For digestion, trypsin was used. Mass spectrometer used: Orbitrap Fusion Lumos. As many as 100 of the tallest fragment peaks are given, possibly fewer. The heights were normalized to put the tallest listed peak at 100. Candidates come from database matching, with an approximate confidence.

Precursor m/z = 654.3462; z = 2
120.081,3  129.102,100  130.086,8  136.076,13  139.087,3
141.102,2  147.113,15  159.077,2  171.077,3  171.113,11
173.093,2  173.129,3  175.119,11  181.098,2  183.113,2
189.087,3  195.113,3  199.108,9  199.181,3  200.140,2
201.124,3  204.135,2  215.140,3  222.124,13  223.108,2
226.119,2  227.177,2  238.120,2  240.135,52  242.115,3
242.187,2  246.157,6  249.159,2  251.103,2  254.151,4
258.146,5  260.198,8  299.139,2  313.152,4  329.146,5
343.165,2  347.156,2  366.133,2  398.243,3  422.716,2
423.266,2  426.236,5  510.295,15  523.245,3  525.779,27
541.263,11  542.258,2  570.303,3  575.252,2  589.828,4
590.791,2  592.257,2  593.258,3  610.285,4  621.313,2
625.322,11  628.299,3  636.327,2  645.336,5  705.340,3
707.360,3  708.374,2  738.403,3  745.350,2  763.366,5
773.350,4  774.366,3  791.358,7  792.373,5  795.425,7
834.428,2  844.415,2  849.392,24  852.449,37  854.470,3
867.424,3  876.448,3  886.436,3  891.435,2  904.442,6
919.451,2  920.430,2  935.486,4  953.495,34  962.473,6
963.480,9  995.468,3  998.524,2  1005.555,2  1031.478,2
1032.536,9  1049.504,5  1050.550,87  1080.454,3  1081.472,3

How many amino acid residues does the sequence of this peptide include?
Length: 12 residues.

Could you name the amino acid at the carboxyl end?
K, that is, lysine.

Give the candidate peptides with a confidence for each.
1. EKPTGGIDSYLK 0.99

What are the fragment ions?
mz,ion
129.102,y1-H2O
1050.550,y10
240.135,b2-H2O
852.449,y8
953.495,y9
525.779,y10^2+
147.113,y1
510.295,y4
136.076,immonium Y
171.113,internal-GI
625.322,y5
541.263,internal-PTGGID
199.108,internal-PT
1032.536,y10-H2O
260.198,y2
130.086,y1-NH3
795.425,y7
258.146,b2
426.236,internal-PTGGI
935.486,y9-H2O
589.828,y11^2+
313.152,internal-PTGG
738.403,y6
867.424,b9-H2O
223.108,internal-SY-CO
159.077,internal-TG
242.187,y2-H2O
251.103,internal-SY
366.133,internal-DSY
181.098,internal-PT-H2O
423.266,y3
343.165,internal-GGID
1031.478,b10-NH3
Likely interfering peptide: TSASIGSLC(cam)ADAR (2+), giving y1 175.119, b2 189.087, y2 246.157, b4 347.156, y5 592.257, y6 705.340, y7 792.373, y8 849.392, y9 962.473, y10 1049.504